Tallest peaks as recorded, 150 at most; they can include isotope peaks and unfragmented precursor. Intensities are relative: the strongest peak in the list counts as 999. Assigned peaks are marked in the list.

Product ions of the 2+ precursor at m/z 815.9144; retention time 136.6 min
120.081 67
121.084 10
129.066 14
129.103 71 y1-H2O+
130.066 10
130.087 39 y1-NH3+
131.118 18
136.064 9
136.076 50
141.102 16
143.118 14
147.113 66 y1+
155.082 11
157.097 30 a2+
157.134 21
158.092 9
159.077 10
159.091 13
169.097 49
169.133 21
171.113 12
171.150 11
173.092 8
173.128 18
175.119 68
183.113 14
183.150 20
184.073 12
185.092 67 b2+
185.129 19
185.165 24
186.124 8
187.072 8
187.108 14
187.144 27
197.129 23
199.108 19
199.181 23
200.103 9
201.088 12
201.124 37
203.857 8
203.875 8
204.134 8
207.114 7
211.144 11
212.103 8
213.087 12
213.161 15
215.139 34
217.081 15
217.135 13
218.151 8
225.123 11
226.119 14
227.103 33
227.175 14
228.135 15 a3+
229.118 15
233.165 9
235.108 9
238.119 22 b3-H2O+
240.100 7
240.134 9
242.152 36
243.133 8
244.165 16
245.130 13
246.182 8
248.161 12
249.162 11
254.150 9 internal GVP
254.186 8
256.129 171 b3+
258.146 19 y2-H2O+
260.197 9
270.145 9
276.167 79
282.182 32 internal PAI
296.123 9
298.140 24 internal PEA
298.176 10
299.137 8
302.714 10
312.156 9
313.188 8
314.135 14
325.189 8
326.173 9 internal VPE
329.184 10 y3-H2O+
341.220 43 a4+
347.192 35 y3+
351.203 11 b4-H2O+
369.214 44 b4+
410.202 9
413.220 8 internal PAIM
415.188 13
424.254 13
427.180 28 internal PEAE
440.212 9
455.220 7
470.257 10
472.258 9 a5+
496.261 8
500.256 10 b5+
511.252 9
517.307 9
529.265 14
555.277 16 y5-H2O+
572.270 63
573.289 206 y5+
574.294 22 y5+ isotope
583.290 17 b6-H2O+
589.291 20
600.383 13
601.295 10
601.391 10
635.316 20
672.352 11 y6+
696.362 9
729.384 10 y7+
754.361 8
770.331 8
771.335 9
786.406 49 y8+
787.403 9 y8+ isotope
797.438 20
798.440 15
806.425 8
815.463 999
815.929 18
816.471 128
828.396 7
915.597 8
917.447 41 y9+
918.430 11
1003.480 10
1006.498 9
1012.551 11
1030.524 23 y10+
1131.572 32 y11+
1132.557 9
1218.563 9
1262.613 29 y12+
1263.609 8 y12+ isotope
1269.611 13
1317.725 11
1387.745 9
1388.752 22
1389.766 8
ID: SPAIMTLMGGVPEAEK, 99%
Mods: none; Chemical formula: C70H119N17O23S2; Calculated monoisotopic mass: 1629.8106 Da; Mass error: +2.2 ppm; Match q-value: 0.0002; Observed mass: 1629.814 Da

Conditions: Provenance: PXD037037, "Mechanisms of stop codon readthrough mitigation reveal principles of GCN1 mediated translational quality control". The study covers Caenorhabditis elegans and Homo sapiens. Protease: trypsin. Instrument: Q Exactive HF; fragmentation: HCD.